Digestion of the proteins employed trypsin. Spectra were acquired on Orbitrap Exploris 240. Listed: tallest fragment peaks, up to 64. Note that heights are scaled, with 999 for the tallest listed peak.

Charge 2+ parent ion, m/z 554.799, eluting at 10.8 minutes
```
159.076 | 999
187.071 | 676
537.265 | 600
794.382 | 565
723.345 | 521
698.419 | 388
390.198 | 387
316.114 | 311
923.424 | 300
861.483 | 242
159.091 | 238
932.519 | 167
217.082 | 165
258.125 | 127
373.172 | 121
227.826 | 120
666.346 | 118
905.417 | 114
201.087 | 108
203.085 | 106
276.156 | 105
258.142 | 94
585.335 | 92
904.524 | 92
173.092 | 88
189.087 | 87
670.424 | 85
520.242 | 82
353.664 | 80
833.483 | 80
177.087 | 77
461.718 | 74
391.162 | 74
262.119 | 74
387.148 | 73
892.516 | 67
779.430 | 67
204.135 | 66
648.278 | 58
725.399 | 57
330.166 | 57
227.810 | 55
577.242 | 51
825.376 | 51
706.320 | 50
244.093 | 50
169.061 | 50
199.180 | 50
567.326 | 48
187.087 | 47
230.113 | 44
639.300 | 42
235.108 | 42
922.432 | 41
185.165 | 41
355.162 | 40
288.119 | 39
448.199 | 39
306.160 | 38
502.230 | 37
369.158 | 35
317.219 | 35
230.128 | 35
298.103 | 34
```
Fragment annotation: 204.135: y2 +GK; 317.219: y3 +L; 666.346: y6 +EGY; 779.430: y7 +I; 892.516: y8 +L; 217.082: b2 +SE; 330.166: b3 +L; 189.087: a2
Candidate sequences:
#1 SELIEGYLGK (prob. 75%)
Precursor neutral mass: 1107.583 Da
Likely also present: RVEISIYAAS, 2+, precursor 554.80. Ions: 177.087: y2; 585.335: b5; 698.419: b6; 861.483: b7; 932.519: b8